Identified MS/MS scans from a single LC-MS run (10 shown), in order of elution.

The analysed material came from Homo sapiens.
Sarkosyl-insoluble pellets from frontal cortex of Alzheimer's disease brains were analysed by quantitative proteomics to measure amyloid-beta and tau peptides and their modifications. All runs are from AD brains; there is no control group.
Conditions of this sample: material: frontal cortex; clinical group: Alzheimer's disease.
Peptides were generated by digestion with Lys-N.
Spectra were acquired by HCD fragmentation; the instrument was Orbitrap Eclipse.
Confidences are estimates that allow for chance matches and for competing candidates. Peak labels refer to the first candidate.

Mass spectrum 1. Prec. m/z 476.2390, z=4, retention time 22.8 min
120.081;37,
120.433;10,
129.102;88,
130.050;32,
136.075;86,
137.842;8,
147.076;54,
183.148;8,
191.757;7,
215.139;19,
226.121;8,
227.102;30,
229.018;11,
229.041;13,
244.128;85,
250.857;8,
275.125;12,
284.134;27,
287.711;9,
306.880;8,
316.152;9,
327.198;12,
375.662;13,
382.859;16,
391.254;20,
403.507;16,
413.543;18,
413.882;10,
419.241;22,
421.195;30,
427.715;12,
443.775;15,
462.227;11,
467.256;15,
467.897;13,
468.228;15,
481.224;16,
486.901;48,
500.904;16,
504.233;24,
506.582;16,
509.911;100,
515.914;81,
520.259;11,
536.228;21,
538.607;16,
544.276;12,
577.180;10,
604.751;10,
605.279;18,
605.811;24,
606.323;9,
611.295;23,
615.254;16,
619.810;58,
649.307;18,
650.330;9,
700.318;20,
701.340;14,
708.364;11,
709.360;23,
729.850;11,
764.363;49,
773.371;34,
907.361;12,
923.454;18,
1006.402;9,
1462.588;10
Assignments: y1 = 147.076 | b2 = 244.128 | b5 = 605.279 | b7 = 773.371 | b11^2+ = 619.810 | b11^3+ = 413.543 | b12^2+ = 701.340 | b12^3+ = 467.897 | b13^2+ = 729.850 | b13^3+ = 486.901 | b14^3+ = 515.914 | y1-NH3 = 130.050 | y8-H2O^2+ = 427.715 | b2-H2O = 226.121 | b2-NH3 = 227.102 | b11-NH3^2+ = 611.295 | b14-H2O^2+ = 764.363 | int. HH = 275.125 | imm. Y = 136.075 | b12^3+ isotope = 468.228
Top hit: KDSHHPARTAHYGSLPQ (almost certain)
Elemental formula: C82H124N28O25
Explained intensity: 45%
Order taken from the database: K1-D2, S3-H5, P6-A7, R8-H11, L15-P16

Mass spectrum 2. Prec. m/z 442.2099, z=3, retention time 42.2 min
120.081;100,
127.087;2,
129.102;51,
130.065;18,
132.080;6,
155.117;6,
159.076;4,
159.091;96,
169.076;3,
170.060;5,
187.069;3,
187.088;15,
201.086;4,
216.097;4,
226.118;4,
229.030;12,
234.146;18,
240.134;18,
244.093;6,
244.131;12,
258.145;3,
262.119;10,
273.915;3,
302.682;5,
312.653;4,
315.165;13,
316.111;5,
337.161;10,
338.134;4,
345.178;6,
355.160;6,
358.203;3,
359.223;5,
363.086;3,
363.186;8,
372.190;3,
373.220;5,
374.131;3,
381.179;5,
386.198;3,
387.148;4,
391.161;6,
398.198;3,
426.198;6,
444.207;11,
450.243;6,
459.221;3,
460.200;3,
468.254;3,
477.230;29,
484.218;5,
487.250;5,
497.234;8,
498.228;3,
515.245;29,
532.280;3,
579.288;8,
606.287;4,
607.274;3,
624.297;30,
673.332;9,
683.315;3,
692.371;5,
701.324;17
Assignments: y2 = 234.146 | y3 = 363.186 | y4 = 477.230 | y5 = 624.297 | y5^2+ = 312.653 | b2 = 244.131 | b3 = 315.165 | b4 = 444.207 | b5 = 515.245 | b6 = 701.324 | y3-H2O = 345.178 | y4-H2O = 459.221 | y4-NH3 = 460.200 | y5-H2O = 606.287 | y5-NH3 = 607.274 | b2-H2O = 226.118 | b4-H2O = 426.198 | b5-H2O = 497.234 | b6-H2O = 683.315 | a5 = 487.250 | a6 = 673.332 | int. DA-CO = 159.076 | int. DA = 187.069 | int. AE = 201.086 | int. NE-CO = 216.097 | int. EK-H2O = 240.134 | int. NE = 244.093 | int. EK = 258.145 | int. FN = 262.119 | int. DAE = 316.111 | int. NEK = 372.190 | int. DAEA = 387.148 | int. FNE = 391.161 | imm. F = 120.081 | imm. W = 159.091
Top hit: KDAEAWFNEKS (almost certain)
Elemental formula: C59H85N15O20
Explained intensity: 70%
Order taken from the database: K1-D2, K10-S11

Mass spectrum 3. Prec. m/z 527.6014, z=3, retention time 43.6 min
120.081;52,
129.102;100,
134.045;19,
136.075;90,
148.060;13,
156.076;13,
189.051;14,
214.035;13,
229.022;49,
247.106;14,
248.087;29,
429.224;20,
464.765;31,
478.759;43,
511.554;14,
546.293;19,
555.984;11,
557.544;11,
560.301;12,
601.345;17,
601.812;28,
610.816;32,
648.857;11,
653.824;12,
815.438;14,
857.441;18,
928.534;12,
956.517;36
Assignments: y1 = 134.045 | y2 = 248.087 | b8 = 857.441 | b8^2+ = 429.224 | b9 = 956.517 | b9^2+ = 478.759 | b10^2+ = 560.301 | b11^2+ = 610.816 | b11-H2O^2+ = 601.812 | imm. Y = 136.075
Top hit: KLRTEGDGVYTLND (highly likely)
Elemental formula: C67H109N19O25
Explained intensity: 44%
Order taken from the database: K1-G8

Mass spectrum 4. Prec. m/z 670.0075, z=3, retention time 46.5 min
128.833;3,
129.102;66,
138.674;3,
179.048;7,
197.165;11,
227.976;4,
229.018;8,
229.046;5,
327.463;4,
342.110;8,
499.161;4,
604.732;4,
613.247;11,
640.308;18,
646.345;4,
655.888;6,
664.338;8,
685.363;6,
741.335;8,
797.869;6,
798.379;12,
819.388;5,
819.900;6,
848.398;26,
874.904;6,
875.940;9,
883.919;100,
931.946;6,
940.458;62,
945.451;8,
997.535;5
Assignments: y10^2+ = 640.308 | y12^2+ = 741.335 | y13^2+ = 797.869 | y14^2+ = 848.398 | y15^2+ = 883.919 | y16^2+ = 940.458 | y15-H2O^2+ = 874.904 | y16-NH3^2+ = 931.946 | precursor-NH3^3+ = 664.338
Top hit: KLATLSDQVNRRDFESE (highly likely)
Elemental formula: C84H138N26O31
Explained intensity: 55%
Order taken from the database: S6-D7, Q8-E17

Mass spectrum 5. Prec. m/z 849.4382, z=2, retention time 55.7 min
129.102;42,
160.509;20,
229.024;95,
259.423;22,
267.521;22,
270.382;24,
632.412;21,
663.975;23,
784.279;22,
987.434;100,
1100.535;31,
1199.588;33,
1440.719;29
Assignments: y8 = 987.434 | y9 = 1100.535 | y10 = 1199.588 | y12 = 1440.719
Top hit: KEIQVIPLQRDDED (highly likely)
Elemental formula: C72H120N20O27
Explained intensity: 40%
Order taken from the database: K1-E2, I3-Q4, P7-D14

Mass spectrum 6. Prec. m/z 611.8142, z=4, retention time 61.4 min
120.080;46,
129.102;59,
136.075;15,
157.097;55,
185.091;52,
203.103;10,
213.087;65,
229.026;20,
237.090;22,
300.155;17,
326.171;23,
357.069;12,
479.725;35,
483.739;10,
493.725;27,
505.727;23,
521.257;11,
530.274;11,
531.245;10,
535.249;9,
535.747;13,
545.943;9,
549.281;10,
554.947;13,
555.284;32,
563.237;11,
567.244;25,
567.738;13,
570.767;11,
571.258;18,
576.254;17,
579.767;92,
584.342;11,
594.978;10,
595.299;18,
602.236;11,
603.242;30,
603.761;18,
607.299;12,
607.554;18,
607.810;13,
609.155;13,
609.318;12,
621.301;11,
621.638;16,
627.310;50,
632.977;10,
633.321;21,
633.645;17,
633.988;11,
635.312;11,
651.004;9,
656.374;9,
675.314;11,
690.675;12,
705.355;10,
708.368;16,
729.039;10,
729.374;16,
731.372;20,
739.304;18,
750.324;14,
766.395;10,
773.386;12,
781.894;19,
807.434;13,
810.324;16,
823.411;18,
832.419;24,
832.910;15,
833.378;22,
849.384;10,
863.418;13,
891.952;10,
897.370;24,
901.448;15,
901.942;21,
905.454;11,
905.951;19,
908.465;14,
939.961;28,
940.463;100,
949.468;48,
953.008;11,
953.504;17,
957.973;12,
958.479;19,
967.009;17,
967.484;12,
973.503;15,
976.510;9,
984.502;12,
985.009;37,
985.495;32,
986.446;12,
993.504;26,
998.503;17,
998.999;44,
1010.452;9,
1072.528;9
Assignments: y6 = 807.434 | y15^2+ = 957.973 | y16^2+ = 993.504 | y17^3+ = 705.355 | y18^3+ = 729.039 | b5 = 530.274 | b8 = 901.448 | y7-NH3 = 905.454 | y8-H2O^2+ = 521.257 | y15-NH3^2+ = 949.468 | y16-H2O^2+ = 984.502 | y16-NH3^2+ = 985.009 | precursor-NH3^4+ = 607.554 | imm. Y = 136.075 | y18^3+ isotope = 729.374 | y15^2+ isotope = 958.479
Top hit: KMAQALEELRSQHDEQVRLY (highly likely)
Elemental formula: C104H170N32O34S
Explained intensity: 14%
Order taken from the database: K1-M2, L6-E8, L9-D14, E15-Y20

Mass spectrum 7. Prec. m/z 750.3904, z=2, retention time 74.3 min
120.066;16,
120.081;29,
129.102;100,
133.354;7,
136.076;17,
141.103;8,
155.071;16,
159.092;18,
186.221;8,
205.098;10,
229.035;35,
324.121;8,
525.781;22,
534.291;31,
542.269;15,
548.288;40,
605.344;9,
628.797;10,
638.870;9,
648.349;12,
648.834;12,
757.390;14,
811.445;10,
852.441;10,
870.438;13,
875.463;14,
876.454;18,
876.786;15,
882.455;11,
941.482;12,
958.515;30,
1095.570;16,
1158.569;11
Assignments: y1 = 205.098 | y4 = 542.269 | y9 = 1158.569 | b7 = 811.445 | b8 = 958.515 | b9 = 1095.570 | b9^2+ = 548.288 | b11^2+ = 648.349 | b8-NH3 = 941.482 | imm. F = 120.081 | imm. W = 159.092
Top hit: KNVNIQNFHISW (highly likely)
Elemental formula: C69H102N20O18
Explained intensity: 34%
Order taken from the database: K1-V3, N4-N7, I10-S11

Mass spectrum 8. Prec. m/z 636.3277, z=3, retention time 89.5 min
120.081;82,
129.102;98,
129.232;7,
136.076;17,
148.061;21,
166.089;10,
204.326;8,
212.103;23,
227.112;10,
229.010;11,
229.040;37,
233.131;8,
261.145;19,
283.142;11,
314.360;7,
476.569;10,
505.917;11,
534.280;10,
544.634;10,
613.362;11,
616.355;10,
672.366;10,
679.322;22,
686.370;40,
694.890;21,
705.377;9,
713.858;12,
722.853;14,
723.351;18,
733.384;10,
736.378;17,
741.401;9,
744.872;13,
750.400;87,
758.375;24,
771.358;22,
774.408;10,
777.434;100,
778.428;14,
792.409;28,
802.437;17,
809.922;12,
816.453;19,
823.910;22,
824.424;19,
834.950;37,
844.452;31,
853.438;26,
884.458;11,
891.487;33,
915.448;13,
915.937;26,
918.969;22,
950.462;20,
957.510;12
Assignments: y1 = 148.061 | y2 = 261.145 | b7 = 771.358 | b8 = 884.458 | b12^2+ = 686.370 | b13^2+ = 750.400 | b14^2+ = 823.910 | b13-H2O^2+ = 741.401 | imm. F = 120.081
Top hit: KLDGNQDLIRFAQM(ox)LE (highly likely)
Elemental formula: C82H135N23O27S
Explained intensity: 25%
Order taken from the database: K1-D7, I9-A12

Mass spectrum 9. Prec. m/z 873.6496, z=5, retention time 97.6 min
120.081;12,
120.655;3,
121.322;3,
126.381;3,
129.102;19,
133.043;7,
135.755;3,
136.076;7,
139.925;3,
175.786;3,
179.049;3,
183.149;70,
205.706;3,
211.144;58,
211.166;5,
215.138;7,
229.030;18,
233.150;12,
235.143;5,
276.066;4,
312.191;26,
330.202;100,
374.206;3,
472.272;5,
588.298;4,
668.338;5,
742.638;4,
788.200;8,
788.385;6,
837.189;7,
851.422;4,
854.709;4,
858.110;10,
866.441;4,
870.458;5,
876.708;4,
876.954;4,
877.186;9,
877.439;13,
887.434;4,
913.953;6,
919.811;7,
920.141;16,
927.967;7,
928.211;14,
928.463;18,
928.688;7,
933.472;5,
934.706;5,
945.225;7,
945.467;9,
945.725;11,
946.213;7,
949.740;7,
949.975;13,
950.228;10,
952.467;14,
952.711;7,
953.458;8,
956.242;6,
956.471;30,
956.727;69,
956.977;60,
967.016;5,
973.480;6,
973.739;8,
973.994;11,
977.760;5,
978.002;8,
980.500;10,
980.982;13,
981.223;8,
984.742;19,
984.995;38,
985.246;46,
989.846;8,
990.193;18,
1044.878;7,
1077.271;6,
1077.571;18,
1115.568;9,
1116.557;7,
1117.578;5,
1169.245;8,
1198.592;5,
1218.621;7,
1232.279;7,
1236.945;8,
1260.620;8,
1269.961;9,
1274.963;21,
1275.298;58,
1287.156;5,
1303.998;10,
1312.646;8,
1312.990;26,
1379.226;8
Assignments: y2 = 233.150 | y3 = 330.202 | b4 = 472.272 | b15^2+ = 866.441 | b17^3+ = 668.338 | b22^3+ = 858.110 | b24^2+ = 1379.226 | b24^3+ = 919.811 | b26^3+ = 989.846 | b29^3+ = 1115.568 | b32^3+ = 1236.945 | b33^3+ = 1274.963 | b34^3+ = 1312.646 | y2-H2O = 215.138 | y3-H2O = 312.191 | y17-H2O^2+ = 952.467 | b8-H2O = 953.458 | int. PIY = 374.206 | imm. F = 120.081 | imm. C(cam) = 133.043 | imm. Y = 136.076 | b24^3+ isotope = 920.141 | b33^3+ isotope = 1275.298 | b34^3+ isotope = 1312.990
Top hit: KTLEQQENFAEVARSRDVEVLEGKPIYVDC(cam)FGNLVPLT (highly likely)
Elemental formula: C193H307N51O62S
Explained intensity: 31%
Order taken from the database: K1-E4, Q5-S15, R16-D17, V18-E22, G23-K24, P25-I26, Y27-D29, C30-G32, L37-T38

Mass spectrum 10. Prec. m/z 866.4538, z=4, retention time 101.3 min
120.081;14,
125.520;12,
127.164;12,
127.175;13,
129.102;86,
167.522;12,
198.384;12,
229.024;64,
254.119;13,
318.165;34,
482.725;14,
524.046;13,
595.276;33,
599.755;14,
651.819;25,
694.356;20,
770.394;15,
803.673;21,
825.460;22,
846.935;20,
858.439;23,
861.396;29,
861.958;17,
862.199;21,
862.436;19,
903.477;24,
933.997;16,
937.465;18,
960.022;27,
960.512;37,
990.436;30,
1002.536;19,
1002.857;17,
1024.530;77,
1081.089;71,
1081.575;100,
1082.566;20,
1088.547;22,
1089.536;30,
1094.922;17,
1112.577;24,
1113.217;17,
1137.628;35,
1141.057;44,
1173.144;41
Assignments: y15^2+ = 846.935 | y16^2+ = 903.477 | y17^2+ = 960.022 | y18^2+ = 1024.530 | y19^2+ = 1081.089 | y20^2+ = 1137.628 | y21^2+ = 1173.144 | y30^3+ = 1088.547 | b10 = 990.436 | b12^2+ = 595.276 | b13^2+ = 651.819 | precursor-H2O^4+ = 861.958 | precursor-NH3^4+ = 862.199
Top hit: KAMEGAGTDEKALIEILATRTNAEIRAINEAY (highly likely)
Elemental formula: C148H248N42O51S
Explained intensity: 35%
Order taken from the database: K1-A2, M3-E10, A18-Y32